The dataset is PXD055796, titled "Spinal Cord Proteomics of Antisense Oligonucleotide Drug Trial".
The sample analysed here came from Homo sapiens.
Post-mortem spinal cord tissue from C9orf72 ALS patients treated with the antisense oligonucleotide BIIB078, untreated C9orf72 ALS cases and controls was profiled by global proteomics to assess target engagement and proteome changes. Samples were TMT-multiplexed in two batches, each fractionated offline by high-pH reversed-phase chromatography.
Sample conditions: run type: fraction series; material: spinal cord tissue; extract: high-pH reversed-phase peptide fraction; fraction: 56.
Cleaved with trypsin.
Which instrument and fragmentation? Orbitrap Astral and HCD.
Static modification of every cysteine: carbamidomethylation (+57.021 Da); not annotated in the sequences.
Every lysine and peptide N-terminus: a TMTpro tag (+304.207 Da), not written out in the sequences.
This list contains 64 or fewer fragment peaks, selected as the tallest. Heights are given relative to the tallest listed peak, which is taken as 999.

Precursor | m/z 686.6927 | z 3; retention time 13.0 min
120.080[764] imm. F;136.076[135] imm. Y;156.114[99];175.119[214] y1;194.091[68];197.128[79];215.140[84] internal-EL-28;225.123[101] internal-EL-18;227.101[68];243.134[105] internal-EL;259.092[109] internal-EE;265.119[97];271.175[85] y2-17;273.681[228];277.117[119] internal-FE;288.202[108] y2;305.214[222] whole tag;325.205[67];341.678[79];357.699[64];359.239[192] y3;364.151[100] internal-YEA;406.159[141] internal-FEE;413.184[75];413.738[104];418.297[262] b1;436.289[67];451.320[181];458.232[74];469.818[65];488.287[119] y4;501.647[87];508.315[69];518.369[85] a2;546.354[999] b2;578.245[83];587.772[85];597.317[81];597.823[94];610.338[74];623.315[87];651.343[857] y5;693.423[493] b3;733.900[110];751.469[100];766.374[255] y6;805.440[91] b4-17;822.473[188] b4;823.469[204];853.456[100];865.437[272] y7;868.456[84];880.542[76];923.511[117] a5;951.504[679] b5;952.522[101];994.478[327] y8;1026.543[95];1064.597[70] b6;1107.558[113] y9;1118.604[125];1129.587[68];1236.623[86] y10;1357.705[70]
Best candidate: LQFEELEVDYEAIR (very high, 99%)
Elemental formula: C87[13C]7H145N19[15N]2O30
Matched intensity: 70%
Bonds covered: 13 of 13
Protein match: Protein bicaudal D homolog 2 (BICD2, Q8TD16)
Position in protein: 59-72
Species: Homo sapiens
Precursor neutral mass: 2057.056 Da
Order taken from the database: none